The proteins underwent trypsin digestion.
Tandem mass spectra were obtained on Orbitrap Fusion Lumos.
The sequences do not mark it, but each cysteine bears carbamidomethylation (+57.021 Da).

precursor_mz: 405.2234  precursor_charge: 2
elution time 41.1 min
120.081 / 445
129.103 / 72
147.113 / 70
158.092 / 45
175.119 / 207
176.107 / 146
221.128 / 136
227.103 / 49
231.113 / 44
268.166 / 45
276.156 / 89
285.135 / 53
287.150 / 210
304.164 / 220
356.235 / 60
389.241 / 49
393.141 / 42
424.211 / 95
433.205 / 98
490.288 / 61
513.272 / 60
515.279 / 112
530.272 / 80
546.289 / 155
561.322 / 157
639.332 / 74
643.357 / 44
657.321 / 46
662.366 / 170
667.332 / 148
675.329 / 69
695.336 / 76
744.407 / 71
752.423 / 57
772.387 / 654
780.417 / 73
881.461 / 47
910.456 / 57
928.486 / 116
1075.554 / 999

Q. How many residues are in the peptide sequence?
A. Residues: 7.

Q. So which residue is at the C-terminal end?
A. It is lysine (K).

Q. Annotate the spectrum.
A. y1+ +K 147.113, y2+ +E 276.156, y3+ +I 389.241, y4+ +T 490.288, y5+ +A 561.322, y6+ +T 662.366, y1-H2O+ 129.103, b2-H2O+ 231.113, a2+ 221.128, immonium F 120.081

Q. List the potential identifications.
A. FTATIEK
Conf.: secure, 99%
Probably co-isolated: HFRPELEER (3+), giving y1+ 175.119, b2+ 285.135, y2+ 304.164, y3+ 433.205, y4+ 546.289, b5+ 667.332, y5+ 675.329, y6+ 772.387, b6+ 780.417, y7+ 928.486, y8+ 1075.554